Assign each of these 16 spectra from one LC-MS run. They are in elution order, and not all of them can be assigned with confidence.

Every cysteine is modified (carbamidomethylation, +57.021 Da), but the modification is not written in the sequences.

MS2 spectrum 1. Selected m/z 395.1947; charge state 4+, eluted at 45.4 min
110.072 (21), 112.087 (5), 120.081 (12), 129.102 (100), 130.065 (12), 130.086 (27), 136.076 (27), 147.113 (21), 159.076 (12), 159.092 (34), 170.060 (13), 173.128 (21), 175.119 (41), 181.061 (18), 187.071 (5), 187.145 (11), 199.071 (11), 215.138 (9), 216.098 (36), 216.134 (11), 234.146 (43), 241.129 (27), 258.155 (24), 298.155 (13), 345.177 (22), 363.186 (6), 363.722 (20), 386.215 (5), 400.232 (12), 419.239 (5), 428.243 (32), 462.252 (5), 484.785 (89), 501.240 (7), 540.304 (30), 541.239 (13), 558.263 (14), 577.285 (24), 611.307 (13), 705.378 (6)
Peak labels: no assignments
Match: unidentified

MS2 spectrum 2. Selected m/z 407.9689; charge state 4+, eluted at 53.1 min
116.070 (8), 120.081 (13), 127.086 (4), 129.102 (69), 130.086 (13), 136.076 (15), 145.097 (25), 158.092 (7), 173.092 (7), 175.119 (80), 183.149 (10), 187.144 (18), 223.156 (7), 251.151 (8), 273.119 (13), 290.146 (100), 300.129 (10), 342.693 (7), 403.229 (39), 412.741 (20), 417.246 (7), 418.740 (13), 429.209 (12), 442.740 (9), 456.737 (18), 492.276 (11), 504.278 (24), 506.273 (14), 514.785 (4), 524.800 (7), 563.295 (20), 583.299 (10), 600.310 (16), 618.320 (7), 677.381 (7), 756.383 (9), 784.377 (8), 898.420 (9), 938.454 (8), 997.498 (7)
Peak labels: {"175.12": "y1", "290.15": "y2", "403.23": "y3", "504.28": "y4", "618.32": "y5", "342.69": "b6^2+", "456.74": "b8^2+", "506.27": "b9^2+", "563.30": "b10^2+", "158.09": "y1-NH3", "273.12": "y2-NH3", "600.31": "y5-H2O"}
Match: KVNEGRPMVNTIDR
Confidence: firm, 99%

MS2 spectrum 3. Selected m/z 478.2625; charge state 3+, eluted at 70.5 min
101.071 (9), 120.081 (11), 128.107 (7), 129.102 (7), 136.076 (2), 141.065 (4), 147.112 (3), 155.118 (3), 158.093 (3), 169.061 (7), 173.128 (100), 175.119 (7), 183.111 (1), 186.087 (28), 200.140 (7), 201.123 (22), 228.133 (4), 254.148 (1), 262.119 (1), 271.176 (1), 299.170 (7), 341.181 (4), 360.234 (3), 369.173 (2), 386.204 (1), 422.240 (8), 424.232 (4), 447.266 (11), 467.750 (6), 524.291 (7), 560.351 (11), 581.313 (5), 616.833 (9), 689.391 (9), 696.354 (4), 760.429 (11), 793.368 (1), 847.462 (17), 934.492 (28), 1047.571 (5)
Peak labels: no assignments
Match: unidentified

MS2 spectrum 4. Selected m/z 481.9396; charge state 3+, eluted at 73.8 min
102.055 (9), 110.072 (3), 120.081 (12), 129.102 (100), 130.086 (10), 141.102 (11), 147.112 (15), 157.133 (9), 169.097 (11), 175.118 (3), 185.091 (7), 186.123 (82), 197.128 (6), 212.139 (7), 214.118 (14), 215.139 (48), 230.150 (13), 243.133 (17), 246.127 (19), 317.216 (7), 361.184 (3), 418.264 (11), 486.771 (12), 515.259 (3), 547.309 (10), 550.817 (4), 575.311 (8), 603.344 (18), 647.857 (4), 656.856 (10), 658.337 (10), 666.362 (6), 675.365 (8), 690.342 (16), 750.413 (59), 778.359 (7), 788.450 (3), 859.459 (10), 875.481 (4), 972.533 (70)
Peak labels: {"147.11": "y1", "317.22": "y3", "418.26": "y4", "547.31": "y5", "675.37": "y6", "788.45": "y7", "875.48": "y8", "972.53": "y9", "486.77": "y9^2+", "550.82": "y10^2+", "243.13": "b2", "129.10": "y1-H2O", "130.09": "y1-NH3", "658.34": "y6-NH3", "656.86": "y12-H2O^2+", "215.14": "a2", "102.06": "E immonium"}
Match: LETKPSIQETGIK
Confidence: firm, 99%

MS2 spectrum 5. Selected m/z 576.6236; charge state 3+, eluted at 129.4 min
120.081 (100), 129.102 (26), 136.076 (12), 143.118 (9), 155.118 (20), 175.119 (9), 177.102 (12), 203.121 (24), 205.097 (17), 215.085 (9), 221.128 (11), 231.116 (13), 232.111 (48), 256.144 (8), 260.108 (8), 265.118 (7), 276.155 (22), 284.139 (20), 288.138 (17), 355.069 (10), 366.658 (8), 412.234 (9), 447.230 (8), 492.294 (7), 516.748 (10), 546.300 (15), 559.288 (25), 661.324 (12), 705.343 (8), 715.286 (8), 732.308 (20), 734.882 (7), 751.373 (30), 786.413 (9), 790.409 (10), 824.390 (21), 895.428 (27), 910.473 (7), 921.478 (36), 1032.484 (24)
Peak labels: {"175.12": "y1", "447.23": "y4", "546.30": "y5", "661.32": "y6", "824.39": "y7", "895.43": "y8", "1032.48": "y9", "516.75": "y9^2+", "705.34": "y12^2+", "205.10": "b2", "177.10": "a2", "265.12": "internal TY", "120.08": "F immonium", "136.08": "Y immonium"}
Match: FGLTYIHAYDVSQGR with an M+1 precursor
Confidence: firm, 99%

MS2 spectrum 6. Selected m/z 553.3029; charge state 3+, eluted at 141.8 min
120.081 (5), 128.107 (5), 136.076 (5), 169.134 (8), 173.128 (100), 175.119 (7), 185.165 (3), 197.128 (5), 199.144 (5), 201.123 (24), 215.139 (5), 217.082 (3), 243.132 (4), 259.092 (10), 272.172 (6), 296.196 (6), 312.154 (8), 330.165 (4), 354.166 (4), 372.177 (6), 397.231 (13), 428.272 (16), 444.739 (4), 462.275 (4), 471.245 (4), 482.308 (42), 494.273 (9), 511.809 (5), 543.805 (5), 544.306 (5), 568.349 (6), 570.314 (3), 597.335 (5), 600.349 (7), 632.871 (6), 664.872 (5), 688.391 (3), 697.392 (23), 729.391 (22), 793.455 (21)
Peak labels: no assignments
Match: no reliable match

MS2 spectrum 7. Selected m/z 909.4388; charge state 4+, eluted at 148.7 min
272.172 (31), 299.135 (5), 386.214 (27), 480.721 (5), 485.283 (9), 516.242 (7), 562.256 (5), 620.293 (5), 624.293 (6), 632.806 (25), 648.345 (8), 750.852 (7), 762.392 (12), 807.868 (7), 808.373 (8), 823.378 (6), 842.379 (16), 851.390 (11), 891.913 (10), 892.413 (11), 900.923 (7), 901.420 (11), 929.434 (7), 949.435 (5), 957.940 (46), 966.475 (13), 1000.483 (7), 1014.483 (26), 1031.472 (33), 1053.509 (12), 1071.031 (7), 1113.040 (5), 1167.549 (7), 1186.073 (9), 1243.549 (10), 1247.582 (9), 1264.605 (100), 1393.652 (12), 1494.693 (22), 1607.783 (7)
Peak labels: {"272.17": "y2", "386.21": "y3", "485.28": "y4", "648.35": "y5", "762.39": "y6", "966.48": "y8", "1053.51": "y9", "1167.55": "y10", "1264.61": "y11", "632.81": "y11^2+", "1393.65": "y12", "1494.69": "y13", "1607.78": "y14", "823.38": "b7", "480.72": "b8^2+", "1031.47": "b9", "516.24": "b9^2+", "1243.55": "b11", "750.85": "b14^2+", "807.87": "b15^2+", "851.39": "b16^2+", "900.92": "b17^2+", "929.43": "b18^2+", "957.94": "b19^2+", "1014.48": "b20^2+", "1071.03": "b21^2+", "1186.07": "b23^2+", "1247.58": "y11-NH3", "624.29": "y11-NH3^2+", "842.38": "b16-H2O^2+", "891.91": "b17-H2O^2+", "892.41": "b17-NH3^2+", "1113.04": "b22-NH3^2+", "299.14": "internal PNS", "808.37": "b15^2+ iso1", "901.42": "b17^2+ iso1"}
Match: RAAEYMTHAPN[Deamidated]GSINSVGGIITEPNSGFNYVNPR
Confidence: good, 95%

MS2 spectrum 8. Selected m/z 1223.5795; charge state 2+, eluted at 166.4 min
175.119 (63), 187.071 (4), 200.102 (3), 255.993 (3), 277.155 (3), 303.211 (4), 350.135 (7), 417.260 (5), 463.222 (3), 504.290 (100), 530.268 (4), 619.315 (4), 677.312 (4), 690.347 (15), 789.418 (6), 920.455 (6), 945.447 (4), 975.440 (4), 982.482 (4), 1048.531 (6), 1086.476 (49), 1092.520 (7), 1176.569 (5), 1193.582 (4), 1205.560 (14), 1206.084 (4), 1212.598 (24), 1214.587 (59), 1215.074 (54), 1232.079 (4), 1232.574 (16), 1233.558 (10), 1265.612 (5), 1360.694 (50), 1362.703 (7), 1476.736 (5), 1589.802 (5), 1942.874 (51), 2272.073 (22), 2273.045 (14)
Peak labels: {"175.12": "y1", "303.21": "y2", "417.26": "y3", "504.29": "y4", "619.32": "y5", "690.35": "y6", "789.42": "y7", "920.46": "y8", "1048.53": "y9", "1176.57": "y10", "1360.69": "y12", "187.07": "b2", "350.14": "b3", "463.22": "b4", "1086.48": "b10", "1942.87": "b18", "2272.07": "b21", "1214.59": "precursor-H2O^2+", "1215.07": "precursor-NH3^2+", "277.16": "internal YL"}
Match: GEYLSASQLDALQQMVADSNKR and a sodium ion in place of a proton (+21.982 Da), position not fixed by the fragments
Confidence: good, 90%

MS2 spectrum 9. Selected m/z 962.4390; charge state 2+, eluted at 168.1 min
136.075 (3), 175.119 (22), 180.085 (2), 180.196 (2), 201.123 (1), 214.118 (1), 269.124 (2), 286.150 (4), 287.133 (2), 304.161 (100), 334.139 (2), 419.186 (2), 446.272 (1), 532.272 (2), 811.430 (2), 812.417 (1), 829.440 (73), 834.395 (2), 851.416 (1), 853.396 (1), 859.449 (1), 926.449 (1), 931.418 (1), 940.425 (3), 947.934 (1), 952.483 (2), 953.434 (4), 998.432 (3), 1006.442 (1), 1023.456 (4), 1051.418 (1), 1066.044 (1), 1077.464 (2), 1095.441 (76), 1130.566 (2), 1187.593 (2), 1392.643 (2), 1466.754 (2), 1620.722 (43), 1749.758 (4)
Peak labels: {"175.12": "y1", "304.16": "y2", "419.19": "y3", "532.27": "y4", "829.44": "y7", "1095.44": "b10", "1620.72": "b15", "1749.76": "b16", "286.15": "y2-H2O", "287.13": "y2-NH3", "811.43": "y7-H2O", "812.42": "y7-NH3", "1006.44": "y9-NH3", "1392.64": "y13-NH3", "334.14": "b3-H2O", "940.43": "b9-H2O", "953.43": "precursor-H2O^2+", "201.12": "internal SI", "136.08": "Y immonium"}
Match: YSTYAMLAGDPSILDER plus a sodium ion in place of a proton (+21.982 Da), site not determined
Confidence: tentative, 40%

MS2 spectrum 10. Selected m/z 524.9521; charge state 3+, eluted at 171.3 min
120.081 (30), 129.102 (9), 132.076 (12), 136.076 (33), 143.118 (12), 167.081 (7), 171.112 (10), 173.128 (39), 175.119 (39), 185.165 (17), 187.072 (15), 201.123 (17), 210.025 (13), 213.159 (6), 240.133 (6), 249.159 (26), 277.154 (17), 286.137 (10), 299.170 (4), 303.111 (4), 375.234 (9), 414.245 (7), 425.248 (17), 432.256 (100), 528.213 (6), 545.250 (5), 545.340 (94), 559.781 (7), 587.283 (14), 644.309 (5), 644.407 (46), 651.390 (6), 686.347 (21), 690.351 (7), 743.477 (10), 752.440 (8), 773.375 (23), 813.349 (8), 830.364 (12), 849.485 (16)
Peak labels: no assignments
Match: none found

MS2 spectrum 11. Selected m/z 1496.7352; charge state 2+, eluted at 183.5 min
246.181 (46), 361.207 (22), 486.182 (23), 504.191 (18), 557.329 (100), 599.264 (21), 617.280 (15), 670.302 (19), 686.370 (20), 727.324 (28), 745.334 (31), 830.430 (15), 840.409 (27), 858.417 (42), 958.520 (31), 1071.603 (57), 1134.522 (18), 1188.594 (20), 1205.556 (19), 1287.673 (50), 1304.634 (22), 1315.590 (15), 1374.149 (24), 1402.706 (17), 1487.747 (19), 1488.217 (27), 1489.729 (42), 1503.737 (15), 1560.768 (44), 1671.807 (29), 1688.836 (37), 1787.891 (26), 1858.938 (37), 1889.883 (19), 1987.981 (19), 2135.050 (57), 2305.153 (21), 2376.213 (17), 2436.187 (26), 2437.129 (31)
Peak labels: {"246.18": "y2", "361.21": "y3", "557.33": "y5", "686.37": "y6", "958.52": "y9", "1071.60": "y10", "1287.67": "y12", "1402.71": "y13", "1489.73": "y14", "1560.77": "y15", "1688.84": "y16", "1787.89": "y17", "1858.94": "y18", "1987.98": "y19", "2135.05": "y20", "2305.15": "y22", "2376.21": "y23", "1188.59": "y23^2+", "504.19": "b5", "617.28": "b6", "745.33": "b8", "858.42": "b9", "1134.52": "b11", "1205.56": "b12", "1304.63": "b13", "1503.74": "b15", "1374.15": "b27^2+", "1671.81": "y16-NH3", "486.18": "b5-H2O", "599.26": "b6-H2O", "670.30": "b7-H2O", "727.32": "b8-H2O", "840.41": "b9-H2O", "830.43": "a9", "1487.75": "precursor-H2O^2+", "1488.22": "precursor-NH3^2+"}
Match: SESGE[Methyl]IAGIFEAVQASDTDLGSKEPVDVK
Confidence: tentative, 45%
Lower-ranked matches: SE[Methyl]SGEIAGIFEAVQASDTDLGSKEPVDVK (tentative, 45%)
Same sequence; the site is what is uncertain.

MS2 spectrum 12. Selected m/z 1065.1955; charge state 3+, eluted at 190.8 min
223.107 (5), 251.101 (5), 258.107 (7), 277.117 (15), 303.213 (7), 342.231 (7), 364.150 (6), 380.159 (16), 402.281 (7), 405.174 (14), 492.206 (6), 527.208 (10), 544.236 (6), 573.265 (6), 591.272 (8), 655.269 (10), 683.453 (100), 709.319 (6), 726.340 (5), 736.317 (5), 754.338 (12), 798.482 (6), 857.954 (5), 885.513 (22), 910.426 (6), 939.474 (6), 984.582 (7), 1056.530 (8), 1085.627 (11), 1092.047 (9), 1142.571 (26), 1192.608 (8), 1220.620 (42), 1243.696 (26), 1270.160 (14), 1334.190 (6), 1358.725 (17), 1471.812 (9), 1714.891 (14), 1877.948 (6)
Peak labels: no assignments
Match: no peptide assigned

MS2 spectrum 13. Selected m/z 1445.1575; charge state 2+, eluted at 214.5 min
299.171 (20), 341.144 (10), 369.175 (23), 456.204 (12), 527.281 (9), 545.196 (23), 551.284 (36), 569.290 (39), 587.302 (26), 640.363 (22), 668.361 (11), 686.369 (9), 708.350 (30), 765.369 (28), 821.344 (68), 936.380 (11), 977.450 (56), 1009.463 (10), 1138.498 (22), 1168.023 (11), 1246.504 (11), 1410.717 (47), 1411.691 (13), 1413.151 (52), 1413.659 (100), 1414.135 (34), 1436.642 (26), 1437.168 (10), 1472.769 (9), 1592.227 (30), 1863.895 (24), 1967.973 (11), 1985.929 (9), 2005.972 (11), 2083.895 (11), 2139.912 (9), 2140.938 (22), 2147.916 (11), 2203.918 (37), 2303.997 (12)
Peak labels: no assignments
Match: no confident match

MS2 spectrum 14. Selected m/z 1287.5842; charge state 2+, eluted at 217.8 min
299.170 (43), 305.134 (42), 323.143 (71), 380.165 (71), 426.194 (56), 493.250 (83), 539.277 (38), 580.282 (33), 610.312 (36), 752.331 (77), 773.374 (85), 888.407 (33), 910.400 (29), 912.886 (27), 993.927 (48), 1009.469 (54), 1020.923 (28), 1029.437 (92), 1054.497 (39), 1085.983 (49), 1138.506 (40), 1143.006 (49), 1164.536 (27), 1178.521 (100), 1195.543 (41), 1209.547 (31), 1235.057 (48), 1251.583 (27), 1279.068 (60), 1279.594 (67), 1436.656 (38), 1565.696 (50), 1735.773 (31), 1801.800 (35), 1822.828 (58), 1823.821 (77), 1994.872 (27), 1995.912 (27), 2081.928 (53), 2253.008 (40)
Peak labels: no assignments
Match: not identified

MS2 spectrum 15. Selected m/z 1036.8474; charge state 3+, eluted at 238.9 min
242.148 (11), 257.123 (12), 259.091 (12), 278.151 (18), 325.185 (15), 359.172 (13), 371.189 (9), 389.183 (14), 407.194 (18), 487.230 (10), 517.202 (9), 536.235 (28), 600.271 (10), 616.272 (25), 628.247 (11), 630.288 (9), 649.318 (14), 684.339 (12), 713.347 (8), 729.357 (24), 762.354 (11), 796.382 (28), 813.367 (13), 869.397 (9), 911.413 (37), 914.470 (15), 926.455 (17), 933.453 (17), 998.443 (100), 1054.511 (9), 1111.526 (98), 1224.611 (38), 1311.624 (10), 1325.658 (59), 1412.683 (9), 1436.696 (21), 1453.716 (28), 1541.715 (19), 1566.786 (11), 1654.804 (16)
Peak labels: no assignments
Match: no reliable match

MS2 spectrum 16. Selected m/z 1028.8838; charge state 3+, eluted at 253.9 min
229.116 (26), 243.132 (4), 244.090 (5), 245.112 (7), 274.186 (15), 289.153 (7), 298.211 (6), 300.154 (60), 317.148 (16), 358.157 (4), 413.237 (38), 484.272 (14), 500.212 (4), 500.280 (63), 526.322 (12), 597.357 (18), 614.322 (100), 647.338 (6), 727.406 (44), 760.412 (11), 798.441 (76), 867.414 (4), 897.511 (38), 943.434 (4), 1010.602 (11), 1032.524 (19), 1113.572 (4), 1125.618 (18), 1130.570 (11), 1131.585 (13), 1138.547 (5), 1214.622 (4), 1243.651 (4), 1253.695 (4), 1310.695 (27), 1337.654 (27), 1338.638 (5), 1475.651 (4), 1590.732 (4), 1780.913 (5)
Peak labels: {"274.19": "y2", "500.28": "y4", "614.32": "y5", "727.41": "y6", "798.44": "y7", "897.51": "y8", "1010.60": "y9", "1125.62": "y10", "1310.70": "y12", "229.12": "b2", "300.15": "b3", "413.24": "b4", "526.32": "b5", "597.36": "b6", "760.41": "b7", "1032.52": "b10", "1131.59": "b11", "647.34": "y12-NH3^2+", "1214.62": "b12-H2O", "243.13": "internal EL", "244.09": "internal QD", "298.21": "internal LAI", "358.16": "internal LN[Deamidated]E"}
Match: DLAILAYSNAVTALN[Deamidated]ELGQDLVAINPEVR with an M+1 precursor
Confidence: tentative, 45%
Lower-ranked matches: DLAILAYSNAVTALNELGQDLVAINPEVR with an M+2 precursor (tentative, 45%)
The extra dalton could be deamidation or an isotope peak.

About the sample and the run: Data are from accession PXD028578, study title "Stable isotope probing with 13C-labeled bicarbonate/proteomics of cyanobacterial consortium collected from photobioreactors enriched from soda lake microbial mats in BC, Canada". The sample derives from Phormidium sp. OSCR. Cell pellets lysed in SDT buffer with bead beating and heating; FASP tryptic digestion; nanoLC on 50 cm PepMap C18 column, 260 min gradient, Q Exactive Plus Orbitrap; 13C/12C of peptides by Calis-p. Sample details: material: cell pellet; treatment: 13C-bicarbonate (2% 13C); setting: stirred photobioreactor, 16:8 h light:dark. The enzyme used for digestion was trypsin. Spectra were acquired by HCD fragmentation.